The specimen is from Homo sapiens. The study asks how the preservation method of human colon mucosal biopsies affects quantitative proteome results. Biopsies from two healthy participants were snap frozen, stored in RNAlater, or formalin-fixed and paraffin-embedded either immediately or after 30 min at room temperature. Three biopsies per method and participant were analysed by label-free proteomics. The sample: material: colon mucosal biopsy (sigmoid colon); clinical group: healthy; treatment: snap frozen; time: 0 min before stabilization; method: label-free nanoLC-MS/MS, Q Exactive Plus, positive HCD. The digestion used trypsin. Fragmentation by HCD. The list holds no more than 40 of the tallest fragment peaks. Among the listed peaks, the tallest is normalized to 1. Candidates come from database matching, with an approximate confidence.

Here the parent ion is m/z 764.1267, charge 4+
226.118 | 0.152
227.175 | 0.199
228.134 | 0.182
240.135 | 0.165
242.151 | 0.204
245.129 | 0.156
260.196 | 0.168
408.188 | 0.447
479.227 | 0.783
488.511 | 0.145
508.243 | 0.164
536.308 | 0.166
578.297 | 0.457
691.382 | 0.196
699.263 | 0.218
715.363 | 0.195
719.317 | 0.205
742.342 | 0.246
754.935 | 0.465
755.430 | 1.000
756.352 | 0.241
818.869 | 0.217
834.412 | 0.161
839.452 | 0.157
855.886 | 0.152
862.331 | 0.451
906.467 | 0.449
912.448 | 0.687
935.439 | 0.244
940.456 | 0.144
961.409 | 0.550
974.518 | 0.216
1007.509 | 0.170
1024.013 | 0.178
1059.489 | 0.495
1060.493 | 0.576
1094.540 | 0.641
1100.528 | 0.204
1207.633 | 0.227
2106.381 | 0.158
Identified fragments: 408.188 [y3 +C(cam)TK], 479.227 [y4 +A], 578.297 [y5 +V], 691.382 [y6 +L], 906.467 [y8 +SQ], 1007.509 [y9 +T], 1094.540 [y10 +S], 1207.633 [y11 +L], 834.412 [y15 2+], 961.409 [b9], 1060.493 [b10 +V]
Peptide: TEDSGLQTQ(deam)VIAAATQC(cam)ALSTSQLVAC(cam)TK
Match probability: 40%
Alternative assignments: TEDSGLQ(deam)TQVIAAATQC(cam)ALSTSQLVAC(cam)TK 35%; TEDSGLQTQVIAAATQC(cam)ALSTSQLVAC(cam)TK as its M+1 isotope 15%
Protein: Talin-1 (TLN1, Q9Y490)
Position in protein: 693-721
Protein's organism: Homo sapiens